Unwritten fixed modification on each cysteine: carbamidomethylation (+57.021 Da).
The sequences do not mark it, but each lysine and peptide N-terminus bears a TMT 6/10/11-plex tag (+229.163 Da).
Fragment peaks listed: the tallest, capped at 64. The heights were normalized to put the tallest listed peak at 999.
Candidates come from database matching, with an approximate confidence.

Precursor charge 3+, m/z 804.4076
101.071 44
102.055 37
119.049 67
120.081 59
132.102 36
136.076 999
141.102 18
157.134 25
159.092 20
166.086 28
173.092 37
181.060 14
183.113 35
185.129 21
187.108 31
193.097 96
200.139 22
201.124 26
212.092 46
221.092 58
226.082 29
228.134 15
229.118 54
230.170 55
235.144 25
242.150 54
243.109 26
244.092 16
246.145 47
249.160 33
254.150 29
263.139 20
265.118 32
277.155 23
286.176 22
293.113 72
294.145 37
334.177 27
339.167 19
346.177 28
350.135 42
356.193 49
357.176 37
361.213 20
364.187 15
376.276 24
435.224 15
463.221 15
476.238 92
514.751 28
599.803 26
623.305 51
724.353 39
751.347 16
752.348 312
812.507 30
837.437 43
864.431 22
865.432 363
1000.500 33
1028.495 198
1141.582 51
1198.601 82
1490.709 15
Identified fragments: y1 +L 132.102; y2 +N 246.145; b1 +M 361.213; b2 +D 476.238; b3 +F 623.305; b4 +E 752.348; b5 +L 865.432; b6 +Y 1028.495; b7 +L 1141.582; b8 +G 1198.601; b10 +YE 1490.709; y2-H2O 228.134; y2-NH3 229.118; y3-H2O 356.193; y3-NH3 357.176; a4 724.353; a5 837.437; a6 1000.500; internal AL-CO 157.134; internal TA 173.092; internal VT-H2O 183.113; internal AL 185.129; internal GY-CO 193.097; internal VT 201.124; internal GY 221.092; internal YV-CO 235.144; internal LQ 242.150; internal QN 243.109; internal LY-CO 249.160; internal YV 263.139; internal YE-CO 265.118; internal LY 277.155; internal TAL 286.176; internal YE 293.113; internal YLG 334.177; internal YVT-H2O 346.177; internal GYE 350.135; internal YVT 364.187; internal YVTA 435.224; internal LGYE 463.221; Q immonium 101.071; E immonium 102.055; F immonium 120.081; Y immonium 136.076; tag ion 230.170
Proposed peptide: MDFELYLGYEYVTALQNL
Confidence in the match: 0.99
PTMs: only the fixed ones
Theoretical neutral mass: 2410.1969 Da
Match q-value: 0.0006
Protein match: Serotransferrin (TF, Q29443)
Protein positions: 332-349
Precursor neutral mass: 2410.201 Da
Order not fixed by the main ion series: Y9-E10, Y11-Q16

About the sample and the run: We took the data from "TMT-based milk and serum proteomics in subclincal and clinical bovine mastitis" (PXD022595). Sample organism: Bos taurus. Sample details: material: serum. Proteins were subjected to digestion with trypsin. The instrument was Q Exactive.